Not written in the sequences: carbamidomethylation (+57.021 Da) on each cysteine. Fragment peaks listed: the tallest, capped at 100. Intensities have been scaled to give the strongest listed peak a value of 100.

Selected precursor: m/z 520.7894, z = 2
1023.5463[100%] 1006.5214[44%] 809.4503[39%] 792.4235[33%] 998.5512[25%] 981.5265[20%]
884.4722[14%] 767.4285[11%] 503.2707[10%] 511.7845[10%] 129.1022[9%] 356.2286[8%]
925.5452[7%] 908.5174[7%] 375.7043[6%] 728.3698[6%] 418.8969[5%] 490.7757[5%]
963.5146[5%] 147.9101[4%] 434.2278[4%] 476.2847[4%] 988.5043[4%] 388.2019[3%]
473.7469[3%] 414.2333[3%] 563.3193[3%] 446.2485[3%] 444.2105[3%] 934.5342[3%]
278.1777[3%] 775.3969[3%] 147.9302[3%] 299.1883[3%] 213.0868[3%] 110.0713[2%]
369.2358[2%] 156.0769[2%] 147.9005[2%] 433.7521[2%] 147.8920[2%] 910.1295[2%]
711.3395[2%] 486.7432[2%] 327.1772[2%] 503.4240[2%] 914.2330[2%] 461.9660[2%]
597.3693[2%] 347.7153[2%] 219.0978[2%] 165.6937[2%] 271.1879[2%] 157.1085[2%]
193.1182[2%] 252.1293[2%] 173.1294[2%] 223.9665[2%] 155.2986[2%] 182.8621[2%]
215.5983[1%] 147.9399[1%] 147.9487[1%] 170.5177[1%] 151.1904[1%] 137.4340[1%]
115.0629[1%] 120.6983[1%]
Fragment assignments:
299.1883	b5²⁺
347.7153	b6²⁺
434.2278	y8-NH3²⁺
444.2105	y4
446.2485	b8-NH3²⁺
511.7845	p-H2O²⁺
597.3693	b5
711.3395	y7-NH3
728.3698	y7
792.4235	b7-NH3
809.4503	b7
884.4722	y8
908.5174	b8
Leading candidate: RRGARPDVN [confident]
Modifications: none
Explained intensity: 27%
Bonds covered: 6 of 8
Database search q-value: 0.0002
Protein match: Guanine nucleotide-binding protein-like 3 homolog (nst-1, Q21086)
Location: 384-392
Species: Caenorhabditis elegans
Measured neutral mass: 1039.564 Da
Order not fixed by the main ion series: G3-R5

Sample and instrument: This one is from Caenorhabditis elegans. Sample conditions: strain: syp-4::ha(ie29); gfp::cosa-1(meIs8); genotype: HA-tagged SYP-4, GFP-tagged COSA-1; material: meiotic nuclei from germline; time: young adult (48 hours after L1); medium: peptone-enriched nematode growth medium with E. coli OP50; treatment: bait: anti-HA antibody (SYP-4::HA); extract: anti-HA immunoprecipitation, in-gel digestion. The proteins underwent chymotrypsin digestion.